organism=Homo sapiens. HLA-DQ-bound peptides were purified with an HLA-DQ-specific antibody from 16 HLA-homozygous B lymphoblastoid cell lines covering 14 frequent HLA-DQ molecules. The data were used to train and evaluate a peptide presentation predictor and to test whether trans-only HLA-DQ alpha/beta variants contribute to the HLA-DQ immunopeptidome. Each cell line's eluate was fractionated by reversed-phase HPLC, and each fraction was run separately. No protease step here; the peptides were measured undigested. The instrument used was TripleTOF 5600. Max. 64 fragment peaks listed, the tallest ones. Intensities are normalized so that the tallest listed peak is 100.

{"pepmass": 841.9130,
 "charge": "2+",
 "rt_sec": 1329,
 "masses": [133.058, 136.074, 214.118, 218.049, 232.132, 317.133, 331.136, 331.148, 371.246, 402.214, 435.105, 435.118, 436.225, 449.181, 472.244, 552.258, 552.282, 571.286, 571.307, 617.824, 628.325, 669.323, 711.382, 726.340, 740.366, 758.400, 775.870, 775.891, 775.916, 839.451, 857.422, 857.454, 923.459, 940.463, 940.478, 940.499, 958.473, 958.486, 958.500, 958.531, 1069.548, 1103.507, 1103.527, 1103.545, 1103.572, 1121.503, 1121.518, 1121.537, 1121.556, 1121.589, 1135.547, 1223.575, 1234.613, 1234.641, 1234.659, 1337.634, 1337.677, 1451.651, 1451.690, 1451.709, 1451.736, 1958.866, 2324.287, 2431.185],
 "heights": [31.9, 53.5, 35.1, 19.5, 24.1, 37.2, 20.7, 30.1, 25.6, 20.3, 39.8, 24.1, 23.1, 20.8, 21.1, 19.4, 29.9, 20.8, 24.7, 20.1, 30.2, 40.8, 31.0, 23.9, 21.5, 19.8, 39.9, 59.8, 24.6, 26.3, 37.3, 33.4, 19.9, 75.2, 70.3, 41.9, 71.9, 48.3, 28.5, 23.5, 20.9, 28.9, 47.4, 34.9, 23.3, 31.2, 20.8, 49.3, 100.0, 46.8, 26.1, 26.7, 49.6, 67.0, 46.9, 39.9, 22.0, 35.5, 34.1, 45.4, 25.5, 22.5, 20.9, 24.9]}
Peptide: VPSSSLGTQTYICNVN
Estimated probability: 95%
Modifications: none
Share of listed intensity explained: 36%
Cleavages seen: 9 of 15
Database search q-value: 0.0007
Neutral mass: 1681.811 Da
Peak identities: 133.058 = y1; 136.074 = imm(Y); 214.118 = y2-H2O; 232.132 = y2; 317.133 = internal-CNV; 331.148 = internal-ICN; 449.181 = y4; 472.244 = internal-PSSSL; 571.307 = b6; 628.325 = b7; 711.382 = b8-H2O; 839.451 = b9-H2O; 857.422 = b9; 940.478 = b10-H2O; 958.486 = b10; 1103.545 = b11-H2O; 1121.556 = b11; 1234.641 = b12; 1337.634 = b13; 1451.690 = b14